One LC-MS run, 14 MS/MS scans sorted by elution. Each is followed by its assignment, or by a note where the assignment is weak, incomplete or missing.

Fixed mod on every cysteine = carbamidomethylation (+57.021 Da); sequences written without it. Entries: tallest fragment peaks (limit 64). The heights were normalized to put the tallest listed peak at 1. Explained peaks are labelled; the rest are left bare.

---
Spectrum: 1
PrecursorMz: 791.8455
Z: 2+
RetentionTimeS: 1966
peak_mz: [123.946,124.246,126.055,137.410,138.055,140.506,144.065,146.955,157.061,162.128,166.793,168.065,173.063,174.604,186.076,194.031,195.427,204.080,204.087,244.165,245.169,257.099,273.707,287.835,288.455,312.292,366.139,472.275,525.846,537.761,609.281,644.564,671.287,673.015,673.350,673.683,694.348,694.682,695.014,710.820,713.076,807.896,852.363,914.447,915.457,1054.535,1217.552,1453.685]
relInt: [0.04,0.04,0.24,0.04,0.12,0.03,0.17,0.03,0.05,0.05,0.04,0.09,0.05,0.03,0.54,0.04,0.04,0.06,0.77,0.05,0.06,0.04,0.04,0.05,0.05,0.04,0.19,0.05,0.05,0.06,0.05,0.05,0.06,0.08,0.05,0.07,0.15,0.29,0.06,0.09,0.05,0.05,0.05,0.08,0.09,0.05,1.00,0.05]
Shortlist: no peptide assigned

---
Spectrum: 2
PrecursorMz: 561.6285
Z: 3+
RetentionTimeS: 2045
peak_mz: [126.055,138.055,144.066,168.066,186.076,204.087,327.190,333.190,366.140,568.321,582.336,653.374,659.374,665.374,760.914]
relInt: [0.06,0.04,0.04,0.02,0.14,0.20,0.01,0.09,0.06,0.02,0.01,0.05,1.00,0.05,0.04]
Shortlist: no confident match

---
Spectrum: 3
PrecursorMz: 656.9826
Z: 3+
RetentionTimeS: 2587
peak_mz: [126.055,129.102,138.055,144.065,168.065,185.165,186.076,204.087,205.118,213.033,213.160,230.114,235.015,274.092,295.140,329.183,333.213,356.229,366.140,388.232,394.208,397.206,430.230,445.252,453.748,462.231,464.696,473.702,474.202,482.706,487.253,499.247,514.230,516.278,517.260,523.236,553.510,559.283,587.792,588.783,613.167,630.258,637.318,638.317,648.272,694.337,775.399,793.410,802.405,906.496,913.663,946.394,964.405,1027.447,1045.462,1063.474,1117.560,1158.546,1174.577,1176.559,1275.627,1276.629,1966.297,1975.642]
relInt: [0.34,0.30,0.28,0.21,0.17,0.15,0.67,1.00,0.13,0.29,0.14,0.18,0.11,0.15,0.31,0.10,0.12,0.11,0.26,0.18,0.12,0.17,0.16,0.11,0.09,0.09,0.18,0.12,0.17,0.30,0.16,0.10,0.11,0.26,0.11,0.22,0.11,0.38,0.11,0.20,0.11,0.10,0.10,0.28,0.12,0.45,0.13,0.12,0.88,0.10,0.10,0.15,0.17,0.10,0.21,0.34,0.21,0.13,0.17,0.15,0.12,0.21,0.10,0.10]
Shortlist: no reliable match

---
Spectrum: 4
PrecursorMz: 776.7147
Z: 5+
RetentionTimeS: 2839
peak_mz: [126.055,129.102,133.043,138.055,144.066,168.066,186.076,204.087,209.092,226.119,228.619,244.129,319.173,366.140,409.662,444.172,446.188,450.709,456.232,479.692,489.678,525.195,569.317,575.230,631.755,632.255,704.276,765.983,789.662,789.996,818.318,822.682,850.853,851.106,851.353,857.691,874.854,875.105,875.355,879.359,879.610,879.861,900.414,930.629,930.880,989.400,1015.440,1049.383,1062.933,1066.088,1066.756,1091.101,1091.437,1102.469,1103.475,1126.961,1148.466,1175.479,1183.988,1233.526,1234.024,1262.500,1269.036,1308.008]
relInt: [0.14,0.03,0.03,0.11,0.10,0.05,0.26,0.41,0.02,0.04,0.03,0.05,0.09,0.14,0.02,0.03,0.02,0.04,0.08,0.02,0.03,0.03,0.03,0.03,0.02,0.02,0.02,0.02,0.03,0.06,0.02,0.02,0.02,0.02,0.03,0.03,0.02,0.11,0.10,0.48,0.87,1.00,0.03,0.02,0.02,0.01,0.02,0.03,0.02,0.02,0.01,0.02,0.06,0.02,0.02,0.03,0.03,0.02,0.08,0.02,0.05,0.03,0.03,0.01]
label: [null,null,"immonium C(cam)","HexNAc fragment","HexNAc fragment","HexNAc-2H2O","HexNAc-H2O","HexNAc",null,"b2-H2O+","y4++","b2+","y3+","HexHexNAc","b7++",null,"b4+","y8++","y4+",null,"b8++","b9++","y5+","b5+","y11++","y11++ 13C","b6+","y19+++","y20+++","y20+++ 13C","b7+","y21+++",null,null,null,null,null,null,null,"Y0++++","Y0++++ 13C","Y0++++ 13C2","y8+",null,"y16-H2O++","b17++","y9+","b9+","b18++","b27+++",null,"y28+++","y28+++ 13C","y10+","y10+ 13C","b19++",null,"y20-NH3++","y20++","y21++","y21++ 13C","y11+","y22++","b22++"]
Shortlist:
1) DKSDEENCAVATCRPDEFQCSDGNCIHGSR + O-linked sugar of composition HexNAc1Hex1 (+365.132 Da) (site open)	highly likely

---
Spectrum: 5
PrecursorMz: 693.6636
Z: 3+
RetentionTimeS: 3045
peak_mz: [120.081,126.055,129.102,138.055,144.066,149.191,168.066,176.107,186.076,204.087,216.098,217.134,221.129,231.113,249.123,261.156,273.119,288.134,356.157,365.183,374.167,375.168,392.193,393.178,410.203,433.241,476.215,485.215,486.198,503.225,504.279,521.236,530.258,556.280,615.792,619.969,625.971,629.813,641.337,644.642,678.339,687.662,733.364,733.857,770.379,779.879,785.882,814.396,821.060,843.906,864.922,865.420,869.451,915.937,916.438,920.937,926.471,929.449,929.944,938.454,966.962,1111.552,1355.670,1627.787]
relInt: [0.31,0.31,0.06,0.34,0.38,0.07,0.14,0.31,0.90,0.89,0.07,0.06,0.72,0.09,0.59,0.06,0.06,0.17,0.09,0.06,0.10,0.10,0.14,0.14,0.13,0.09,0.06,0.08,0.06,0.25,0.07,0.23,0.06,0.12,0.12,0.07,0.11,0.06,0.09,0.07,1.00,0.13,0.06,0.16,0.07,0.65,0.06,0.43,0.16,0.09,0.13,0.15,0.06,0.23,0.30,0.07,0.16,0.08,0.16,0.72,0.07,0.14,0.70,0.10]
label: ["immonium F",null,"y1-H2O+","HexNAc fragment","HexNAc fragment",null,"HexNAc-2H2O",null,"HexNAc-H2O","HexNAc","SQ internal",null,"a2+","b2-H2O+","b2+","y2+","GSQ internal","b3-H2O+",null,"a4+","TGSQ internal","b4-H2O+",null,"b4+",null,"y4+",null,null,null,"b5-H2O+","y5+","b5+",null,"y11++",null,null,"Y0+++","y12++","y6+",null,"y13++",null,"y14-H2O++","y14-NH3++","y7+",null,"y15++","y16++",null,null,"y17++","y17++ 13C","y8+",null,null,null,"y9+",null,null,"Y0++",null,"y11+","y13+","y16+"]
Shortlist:
1) FTGSQPFGQGVEHATANK, carrying O-linked sugar of composition HexNAc1 (+203.079 Da) at an undetermined site	highly likely

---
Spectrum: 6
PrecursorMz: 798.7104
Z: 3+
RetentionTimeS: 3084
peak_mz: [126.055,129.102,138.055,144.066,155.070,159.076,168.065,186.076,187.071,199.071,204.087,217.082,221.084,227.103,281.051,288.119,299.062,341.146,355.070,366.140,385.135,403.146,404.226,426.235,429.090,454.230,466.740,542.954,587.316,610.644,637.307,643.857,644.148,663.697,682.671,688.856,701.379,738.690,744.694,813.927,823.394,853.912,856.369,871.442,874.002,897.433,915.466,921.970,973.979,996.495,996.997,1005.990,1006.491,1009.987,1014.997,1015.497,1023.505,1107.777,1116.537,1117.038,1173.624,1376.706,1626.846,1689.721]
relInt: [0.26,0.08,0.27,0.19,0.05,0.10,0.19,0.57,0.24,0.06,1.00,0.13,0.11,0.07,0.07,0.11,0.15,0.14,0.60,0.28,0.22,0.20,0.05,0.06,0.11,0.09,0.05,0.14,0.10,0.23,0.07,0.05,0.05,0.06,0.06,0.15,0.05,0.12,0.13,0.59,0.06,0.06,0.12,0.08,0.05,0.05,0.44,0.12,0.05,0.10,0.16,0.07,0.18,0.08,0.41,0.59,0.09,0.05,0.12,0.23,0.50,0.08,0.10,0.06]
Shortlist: none found

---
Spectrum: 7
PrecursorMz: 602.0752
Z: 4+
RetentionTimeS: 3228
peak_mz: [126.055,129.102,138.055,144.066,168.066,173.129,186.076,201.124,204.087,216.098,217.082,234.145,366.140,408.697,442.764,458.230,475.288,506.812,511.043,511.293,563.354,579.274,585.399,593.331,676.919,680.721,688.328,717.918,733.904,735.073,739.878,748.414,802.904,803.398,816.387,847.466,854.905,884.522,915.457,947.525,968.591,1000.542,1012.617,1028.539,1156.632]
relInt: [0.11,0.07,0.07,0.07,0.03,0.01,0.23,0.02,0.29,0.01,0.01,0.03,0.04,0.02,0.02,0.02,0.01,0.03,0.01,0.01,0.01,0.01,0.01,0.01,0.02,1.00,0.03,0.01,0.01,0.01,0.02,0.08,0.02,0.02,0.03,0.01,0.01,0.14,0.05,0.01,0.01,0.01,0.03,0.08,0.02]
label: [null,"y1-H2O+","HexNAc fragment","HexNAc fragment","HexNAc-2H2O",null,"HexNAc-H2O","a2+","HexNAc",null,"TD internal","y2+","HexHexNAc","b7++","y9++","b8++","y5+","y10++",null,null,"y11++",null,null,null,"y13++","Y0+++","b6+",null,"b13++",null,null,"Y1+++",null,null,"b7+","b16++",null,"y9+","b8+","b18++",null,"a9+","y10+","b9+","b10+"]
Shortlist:
1) VERSTDQVIKPVNVGALSK + O-linked sugar of composition HexNAc1Hex1 (+365.132 Da) (site open)	highly likely

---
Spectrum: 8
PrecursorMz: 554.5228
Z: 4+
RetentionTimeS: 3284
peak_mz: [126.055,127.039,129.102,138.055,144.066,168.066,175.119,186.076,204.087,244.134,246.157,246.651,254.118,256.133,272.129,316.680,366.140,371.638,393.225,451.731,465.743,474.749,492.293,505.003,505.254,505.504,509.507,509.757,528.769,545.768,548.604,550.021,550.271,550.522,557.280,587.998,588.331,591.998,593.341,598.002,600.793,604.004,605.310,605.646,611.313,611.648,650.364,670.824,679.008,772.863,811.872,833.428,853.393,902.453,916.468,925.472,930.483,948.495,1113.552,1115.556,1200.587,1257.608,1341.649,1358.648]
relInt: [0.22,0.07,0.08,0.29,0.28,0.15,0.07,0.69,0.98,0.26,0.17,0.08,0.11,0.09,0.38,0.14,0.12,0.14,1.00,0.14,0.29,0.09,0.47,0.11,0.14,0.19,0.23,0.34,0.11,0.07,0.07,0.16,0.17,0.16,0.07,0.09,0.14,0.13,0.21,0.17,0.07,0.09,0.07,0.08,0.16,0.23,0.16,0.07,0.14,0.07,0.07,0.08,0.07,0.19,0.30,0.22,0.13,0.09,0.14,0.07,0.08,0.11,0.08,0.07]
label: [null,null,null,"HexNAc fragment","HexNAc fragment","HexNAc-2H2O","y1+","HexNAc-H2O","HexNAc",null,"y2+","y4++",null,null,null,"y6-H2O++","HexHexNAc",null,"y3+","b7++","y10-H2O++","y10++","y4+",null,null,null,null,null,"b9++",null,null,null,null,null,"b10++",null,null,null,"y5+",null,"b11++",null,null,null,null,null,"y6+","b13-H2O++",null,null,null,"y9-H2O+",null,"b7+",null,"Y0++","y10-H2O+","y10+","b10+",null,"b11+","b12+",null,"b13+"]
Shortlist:
1) KQHPYTFPGGSGTVFAR with O-linked sugar of composition HexNAc1Hex1 (+365.132 Da) (unlocalised)	highly likely

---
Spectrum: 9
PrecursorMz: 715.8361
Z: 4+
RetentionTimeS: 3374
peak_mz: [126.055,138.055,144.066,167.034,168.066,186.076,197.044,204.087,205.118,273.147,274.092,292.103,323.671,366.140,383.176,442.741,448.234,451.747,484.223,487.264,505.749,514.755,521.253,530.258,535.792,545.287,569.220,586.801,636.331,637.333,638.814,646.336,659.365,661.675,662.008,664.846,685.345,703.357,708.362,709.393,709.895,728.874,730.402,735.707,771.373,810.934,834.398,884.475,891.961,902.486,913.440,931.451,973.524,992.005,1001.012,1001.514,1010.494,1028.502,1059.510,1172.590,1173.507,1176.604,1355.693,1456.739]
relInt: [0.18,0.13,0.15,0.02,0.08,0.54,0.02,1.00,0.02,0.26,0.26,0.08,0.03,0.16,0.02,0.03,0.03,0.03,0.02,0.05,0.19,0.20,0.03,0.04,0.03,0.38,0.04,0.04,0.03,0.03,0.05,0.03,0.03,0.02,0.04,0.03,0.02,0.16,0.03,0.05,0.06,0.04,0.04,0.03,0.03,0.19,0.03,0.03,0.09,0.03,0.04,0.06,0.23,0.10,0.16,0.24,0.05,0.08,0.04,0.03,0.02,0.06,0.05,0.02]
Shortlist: unknown

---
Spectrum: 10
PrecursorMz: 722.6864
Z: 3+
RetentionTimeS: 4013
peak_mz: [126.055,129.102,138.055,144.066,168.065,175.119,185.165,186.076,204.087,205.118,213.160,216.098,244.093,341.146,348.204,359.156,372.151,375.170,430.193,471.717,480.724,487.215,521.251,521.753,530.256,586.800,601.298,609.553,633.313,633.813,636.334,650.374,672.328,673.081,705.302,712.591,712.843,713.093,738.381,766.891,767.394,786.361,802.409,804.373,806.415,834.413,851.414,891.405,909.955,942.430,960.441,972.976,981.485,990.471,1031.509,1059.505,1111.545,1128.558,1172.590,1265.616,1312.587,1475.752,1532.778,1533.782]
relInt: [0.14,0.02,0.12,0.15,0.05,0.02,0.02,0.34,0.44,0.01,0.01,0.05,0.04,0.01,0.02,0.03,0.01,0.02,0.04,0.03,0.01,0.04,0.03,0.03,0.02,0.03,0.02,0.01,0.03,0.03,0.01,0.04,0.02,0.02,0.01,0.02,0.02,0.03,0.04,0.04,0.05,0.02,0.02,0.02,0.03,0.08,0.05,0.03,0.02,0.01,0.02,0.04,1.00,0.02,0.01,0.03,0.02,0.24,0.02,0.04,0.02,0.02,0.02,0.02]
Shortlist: unidentified

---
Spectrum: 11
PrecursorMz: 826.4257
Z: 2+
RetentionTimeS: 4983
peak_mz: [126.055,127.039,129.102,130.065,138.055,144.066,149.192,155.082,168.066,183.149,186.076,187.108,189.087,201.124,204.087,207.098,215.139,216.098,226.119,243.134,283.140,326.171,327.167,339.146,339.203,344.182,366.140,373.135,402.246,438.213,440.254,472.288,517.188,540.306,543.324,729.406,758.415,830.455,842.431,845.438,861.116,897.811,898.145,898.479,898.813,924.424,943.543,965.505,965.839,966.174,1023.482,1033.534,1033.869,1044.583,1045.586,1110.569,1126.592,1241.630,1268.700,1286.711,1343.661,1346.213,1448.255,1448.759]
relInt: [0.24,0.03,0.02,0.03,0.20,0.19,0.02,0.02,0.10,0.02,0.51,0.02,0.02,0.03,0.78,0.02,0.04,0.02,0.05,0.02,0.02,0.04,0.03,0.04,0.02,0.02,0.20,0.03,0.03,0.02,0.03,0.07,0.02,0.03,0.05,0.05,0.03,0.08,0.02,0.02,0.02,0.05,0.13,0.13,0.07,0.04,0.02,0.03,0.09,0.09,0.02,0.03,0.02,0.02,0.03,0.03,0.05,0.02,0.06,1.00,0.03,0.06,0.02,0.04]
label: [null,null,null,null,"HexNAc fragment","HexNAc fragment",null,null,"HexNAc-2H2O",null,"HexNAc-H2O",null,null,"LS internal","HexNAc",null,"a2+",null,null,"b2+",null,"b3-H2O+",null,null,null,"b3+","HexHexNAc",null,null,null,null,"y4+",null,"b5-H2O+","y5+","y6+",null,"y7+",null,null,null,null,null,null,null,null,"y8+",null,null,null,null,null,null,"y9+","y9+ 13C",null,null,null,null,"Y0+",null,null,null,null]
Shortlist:
1) ELTITWAPLSR plus O-linked sugar of composition HexNAc1Hex1 (+365.132 Da), site not determined	highly likely

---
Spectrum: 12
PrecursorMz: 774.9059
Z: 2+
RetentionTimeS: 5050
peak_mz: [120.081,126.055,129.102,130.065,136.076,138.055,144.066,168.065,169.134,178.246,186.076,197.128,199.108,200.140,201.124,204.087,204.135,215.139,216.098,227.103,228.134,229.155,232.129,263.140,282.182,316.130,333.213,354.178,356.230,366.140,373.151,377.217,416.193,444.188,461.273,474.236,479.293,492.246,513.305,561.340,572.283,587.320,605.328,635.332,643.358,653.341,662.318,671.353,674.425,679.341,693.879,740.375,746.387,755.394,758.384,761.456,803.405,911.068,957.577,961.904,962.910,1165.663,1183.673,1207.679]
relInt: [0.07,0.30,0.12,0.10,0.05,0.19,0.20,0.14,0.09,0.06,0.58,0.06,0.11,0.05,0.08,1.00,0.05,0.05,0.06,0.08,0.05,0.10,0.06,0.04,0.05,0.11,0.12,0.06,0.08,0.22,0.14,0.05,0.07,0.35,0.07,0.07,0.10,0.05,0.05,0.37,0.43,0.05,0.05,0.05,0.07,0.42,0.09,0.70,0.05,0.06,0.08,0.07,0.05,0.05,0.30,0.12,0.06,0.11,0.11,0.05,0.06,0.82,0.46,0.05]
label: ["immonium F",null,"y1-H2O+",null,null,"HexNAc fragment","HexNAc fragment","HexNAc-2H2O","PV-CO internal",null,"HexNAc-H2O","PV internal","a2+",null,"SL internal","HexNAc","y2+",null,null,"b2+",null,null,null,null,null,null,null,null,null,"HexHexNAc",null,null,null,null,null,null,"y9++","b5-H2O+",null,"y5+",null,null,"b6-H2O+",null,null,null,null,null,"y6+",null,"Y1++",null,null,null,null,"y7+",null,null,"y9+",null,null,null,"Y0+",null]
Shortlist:
1) EPPVS(+365.13)LPFLGK	highly likely
Precursor mass error: +0.1 ppm

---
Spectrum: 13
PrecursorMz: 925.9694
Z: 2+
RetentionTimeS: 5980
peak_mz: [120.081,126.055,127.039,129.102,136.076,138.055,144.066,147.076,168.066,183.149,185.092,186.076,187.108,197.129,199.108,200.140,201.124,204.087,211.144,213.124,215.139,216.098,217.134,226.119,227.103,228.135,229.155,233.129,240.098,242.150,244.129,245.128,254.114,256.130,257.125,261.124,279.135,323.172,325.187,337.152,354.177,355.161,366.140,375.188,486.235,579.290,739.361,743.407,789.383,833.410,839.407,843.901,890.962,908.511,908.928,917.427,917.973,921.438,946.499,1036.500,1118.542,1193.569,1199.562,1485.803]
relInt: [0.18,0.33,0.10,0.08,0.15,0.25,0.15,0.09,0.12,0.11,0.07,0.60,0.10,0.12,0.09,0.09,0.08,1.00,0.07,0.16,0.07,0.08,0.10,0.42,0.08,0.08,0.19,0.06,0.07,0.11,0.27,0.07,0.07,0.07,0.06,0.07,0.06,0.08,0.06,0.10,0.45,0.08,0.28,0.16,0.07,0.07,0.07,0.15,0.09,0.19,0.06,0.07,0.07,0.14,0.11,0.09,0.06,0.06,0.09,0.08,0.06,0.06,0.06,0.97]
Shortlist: no confident match

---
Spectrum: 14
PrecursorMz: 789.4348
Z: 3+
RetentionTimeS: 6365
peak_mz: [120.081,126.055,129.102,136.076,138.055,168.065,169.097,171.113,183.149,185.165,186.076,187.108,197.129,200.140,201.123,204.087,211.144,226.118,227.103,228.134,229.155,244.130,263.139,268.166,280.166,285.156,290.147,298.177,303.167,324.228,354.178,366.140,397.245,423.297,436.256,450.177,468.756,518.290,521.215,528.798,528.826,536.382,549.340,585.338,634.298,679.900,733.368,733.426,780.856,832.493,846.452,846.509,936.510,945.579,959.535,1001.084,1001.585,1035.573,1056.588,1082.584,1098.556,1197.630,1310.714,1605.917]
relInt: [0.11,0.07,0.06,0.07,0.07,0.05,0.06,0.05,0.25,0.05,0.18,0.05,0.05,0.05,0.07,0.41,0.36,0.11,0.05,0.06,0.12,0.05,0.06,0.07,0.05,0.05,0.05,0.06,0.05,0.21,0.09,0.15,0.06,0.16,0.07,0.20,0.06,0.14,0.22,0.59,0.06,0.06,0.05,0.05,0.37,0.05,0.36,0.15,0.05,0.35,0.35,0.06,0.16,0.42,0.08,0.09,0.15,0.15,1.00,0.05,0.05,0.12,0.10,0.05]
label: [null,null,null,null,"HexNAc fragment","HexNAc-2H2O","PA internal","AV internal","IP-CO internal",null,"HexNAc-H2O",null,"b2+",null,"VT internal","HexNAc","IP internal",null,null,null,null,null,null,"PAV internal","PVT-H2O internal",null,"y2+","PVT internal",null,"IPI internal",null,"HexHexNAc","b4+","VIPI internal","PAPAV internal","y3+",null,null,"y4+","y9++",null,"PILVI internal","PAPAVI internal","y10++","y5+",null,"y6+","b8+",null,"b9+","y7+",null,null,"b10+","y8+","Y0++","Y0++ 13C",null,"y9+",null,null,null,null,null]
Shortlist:
1) VPVT(+365.13)PAPAVIPILVIACDR	highly likely
Precursor mass error: +0.5 ppm

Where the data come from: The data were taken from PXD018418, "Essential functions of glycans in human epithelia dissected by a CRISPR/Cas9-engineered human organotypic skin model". Taxonomy: Homo sapiens. Human N/TERT-1 keratinocytes, used to build CRISPR/Cas9-engineered organotypic skin tissues, were profiled for O-GalNAc glycoproteome. Digests were desialylated, enriched by Jacalin lectin weak affinity chromatography and fractionated at high pH before ETD/HCD analysis. Cell lysis in RapiGest, reduction/alkylation, trypsin/chymotrypsin/Glu-C digestion, C18 cleanup, neuraminidase, Jacalin LWAC enrichment of O-GalNAc glycopeptides, high-pH reversed-phase fractionation; Orbitrap Fusion Lumos with ETD/HCD. Recorded for this sample: run type: fraction series; strain: N/TERT-1 keratinocytes; material: cells; medium: Keratinocyte Serum-free Medium; extract: Jacalin LWAC O-GalNAc glycopeptide enrichment after neuraminidase; fraction: high pH fraction 4. Digestion: trypsin. Recorded on Orbitrap Fusion Lumos.